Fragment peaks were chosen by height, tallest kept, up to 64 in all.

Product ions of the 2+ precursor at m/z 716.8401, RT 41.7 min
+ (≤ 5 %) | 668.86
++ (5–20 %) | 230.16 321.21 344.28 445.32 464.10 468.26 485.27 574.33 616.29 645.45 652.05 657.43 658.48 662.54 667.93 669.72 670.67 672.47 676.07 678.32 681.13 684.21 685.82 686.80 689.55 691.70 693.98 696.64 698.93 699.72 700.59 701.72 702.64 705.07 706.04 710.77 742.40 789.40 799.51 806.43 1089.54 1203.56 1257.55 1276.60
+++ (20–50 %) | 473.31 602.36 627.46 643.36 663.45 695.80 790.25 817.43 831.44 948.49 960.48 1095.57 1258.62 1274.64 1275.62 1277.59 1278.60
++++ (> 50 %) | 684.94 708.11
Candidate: (+229.16)-NEESQMFYR
Confidence in the match: 99%
Modified residues: a TMT 6/10/11-plex tag on the N-terminus
Calculated mass: 1431.6656 Da
Organism: Homo sapiens
Measured neutral mass: 1431.666 Da
Stretches of unproven order: S4-Q5
Fragment assignments:
321.21: y2-NH3
344.28: b1
445.32: a2
468.26: y3-NH3
473.31: b2
485.27: y3
574.33: a3
602.36: b3
616.29: y4
708.11: precursor-H2O^2
789.40: a5
799.51: b5-H2O
817.43: b5
831.44: y6
948.49: b6
960.48: y7
1089.54: y8
1095.57: b7
1258.62: b8

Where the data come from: The sample originates from Homo sapiens. The sample: run type: fraction series; strain: Jurkat; material: cells; health: T-cell acute lymphoblastic leukemia cell line; time: 4 hours; tmt channels: vehicle (DMSO) x3, ALV1 1 µM, ALV2 1 µM; fraction: 22. Proteolysis was carried out with trypsin. Mass spectrometer: Orbitrap Fusion Lumos. Fragmentation method: CID. MS2 resolution: low (0.5 m/z tolerance).